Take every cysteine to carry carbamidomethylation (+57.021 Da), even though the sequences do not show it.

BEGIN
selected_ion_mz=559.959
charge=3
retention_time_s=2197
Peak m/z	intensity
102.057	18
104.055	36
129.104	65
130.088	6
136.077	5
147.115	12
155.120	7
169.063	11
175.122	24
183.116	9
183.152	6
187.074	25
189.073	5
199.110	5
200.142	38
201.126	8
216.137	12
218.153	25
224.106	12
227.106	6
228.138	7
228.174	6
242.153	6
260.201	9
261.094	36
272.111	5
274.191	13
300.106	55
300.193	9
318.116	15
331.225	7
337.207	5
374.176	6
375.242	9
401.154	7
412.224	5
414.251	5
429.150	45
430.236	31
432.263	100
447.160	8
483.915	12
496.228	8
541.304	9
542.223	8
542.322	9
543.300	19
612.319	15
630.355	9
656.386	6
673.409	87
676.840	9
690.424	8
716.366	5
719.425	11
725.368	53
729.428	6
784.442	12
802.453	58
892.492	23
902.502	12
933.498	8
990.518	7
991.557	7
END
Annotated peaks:
m/z 175.122: y1 +R
m/z 274.191: y2 +V
m/z 375.242: y3 +T
m/z 432.263: y4 +G
m/z 673.409: y6 +LQ
m/z 337.207: y6^2
m/z 802.453: y7 +E
m/z 933.498: y8 +M
m/z 990.518: y9 +G
m/z 261.094: b2 +ME
m/z 414.251: y4-H2O
m/z 543.300: y5-NH3
m/z 656.386: y6-NH3
m/z 784.442: y7-H2O
m/z 300.106: int(GME-H2O)
m/z 318.116: int(GME)
m/z 102.057: imm. E
m/z 104.055: imm. M
Best hit: MEDLKAGMELQGTVR, very strong
PTMs: none
Formula: C69H120N20O24S2
Matched intensity: 46%
Backbone bonds with an ion: 9 of 14
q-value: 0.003
Taxon: Carnobacterium maltaromaticum
Measured neutral mass: 1676.855 Da
Peptide ends: one end was not made by the enzyme

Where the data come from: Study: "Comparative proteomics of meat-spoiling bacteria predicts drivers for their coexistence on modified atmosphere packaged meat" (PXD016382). Sample details: material: bacterial cells; medium: meat simulation medium; time: exponential growth phase. Digestion: trypsin. Mass spectrometer: Q Exactive HF-X. Fragmentation method: HCD.